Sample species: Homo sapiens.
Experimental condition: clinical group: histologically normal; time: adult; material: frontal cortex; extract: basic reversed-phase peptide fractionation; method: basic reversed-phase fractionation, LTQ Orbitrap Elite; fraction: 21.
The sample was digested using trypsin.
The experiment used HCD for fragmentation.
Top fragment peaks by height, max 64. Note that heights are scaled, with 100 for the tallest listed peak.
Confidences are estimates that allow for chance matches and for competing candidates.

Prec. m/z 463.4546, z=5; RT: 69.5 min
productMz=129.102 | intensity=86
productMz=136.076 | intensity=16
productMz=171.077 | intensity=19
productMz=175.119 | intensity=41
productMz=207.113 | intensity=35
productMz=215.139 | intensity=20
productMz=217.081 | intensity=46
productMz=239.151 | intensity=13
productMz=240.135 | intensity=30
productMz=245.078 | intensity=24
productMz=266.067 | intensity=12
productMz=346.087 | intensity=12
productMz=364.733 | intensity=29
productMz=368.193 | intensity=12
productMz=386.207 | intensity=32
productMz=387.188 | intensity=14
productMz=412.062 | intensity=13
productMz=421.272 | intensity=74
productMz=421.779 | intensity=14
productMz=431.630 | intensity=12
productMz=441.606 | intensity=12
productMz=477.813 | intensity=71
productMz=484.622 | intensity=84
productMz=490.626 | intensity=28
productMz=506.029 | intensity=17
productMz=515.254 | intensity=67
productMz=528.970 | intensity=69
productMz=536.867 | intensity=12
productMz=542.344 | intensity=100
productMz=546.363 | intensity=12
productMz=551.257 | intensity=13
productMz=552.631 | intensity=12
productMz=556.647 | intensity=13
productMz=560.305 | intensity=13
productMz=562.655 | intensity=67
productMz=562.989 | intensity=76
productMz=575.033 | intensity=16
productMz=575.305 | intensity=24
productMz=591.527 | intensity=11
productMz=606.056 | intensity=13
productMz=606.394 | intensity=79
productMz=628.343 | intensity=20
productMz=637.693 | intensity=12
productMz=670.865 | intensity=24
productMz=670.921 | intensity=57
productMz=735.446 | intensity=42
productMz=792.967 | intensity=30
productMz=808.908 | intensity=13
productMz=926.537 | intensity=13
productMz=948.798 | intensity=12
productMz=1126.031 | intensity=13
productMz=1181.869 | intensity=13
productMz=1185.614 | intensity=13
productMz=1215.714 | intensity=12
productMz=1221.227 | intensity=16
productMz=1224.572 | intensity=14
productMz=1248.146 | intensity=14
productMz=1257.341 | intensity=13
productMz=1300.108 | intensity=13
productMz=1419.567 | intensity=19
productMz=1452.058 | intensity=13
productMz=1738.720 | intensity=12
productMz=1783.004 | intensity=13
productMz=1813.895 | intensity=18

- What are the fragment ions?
  542.344 y9 2+; 606.394 y10 2+; 562.989 y14 3+ isotope; 421.272 y7 2+; 477.813 y8 2+; 528.970 y13 3+; 562.655 y14 3+; 515.254 b4; 670.921 y11 2+; 735.446 y12 2+; 175.119 y1; 386.207 b3; 240.135 b2-NH3; 364.733 y6 2+; 490.626 y12 3+; 628.343 b5; 239.151 b2-H2O; 368.193 b3-H2O

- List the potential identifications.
  KQEELTDEEKEIINRVIAR, probability 99%

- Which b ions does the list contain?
  b3, b4 and b5.